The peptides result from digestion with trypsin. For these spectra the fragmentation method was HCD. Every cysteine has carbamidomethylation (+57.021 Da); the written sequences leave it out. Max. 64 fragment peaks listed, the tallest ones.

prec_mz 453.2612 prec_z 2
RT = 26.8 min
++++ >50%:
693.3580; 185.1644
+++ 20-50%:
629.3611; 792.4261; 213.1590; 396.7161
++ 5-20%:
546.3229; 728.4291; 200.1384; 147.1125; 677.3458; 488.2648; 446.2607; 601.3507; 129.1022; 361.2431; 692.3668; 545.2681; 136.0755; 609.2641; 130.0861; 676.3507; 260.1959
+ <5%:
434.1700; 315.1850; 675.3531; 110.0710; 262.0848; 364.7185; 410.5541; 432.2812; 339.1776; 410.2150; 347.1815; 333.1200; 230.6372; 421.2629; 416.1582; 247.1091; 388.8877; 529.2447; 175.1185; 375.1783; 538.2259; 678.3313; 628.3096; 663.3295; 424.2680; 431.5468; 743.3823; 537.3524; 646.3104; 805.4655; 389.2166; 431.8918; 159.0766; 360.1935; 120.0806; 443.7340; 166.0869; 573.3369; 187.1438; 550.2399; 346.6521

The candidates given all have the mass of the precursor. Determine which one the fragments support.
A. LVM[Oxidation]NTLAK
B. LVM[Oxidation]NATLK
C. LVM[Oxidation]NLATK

B, peptide LVM[Oxidation]NATLK.

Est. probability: 99%
Ion assignments: 147.11 -> y1, 260.20 -> y2, 361.24 -> y3, 432.28 -> y4, 546.32 -> y5, 693.36 -> y6, 347.18 -> y6^2, 792.43 -> y7, 396.72 -> y7^2, 213.16 -> b2, 360.19 -> b3, 545.27 -> b5, 129.10 -> y1-H2O, 130.09 -> y1-NH3, 629.36 -> y6-CH4SO, 675.35 -> y6-H2O, 315.19 -> y6-CH4SO^2, 728.43 -> y7-CH4SO, 364.72 -> y7-CH4SO^2, 628.31 -> b6-H2O, 185.16 -> a2, 247.11 -> VM[Oxidation] internal, 262.08 -> M[Oxidation]N internal, 333.12 -> M[Oxidation]NA internal, 434.17 -> M[Oxidation]NAT internal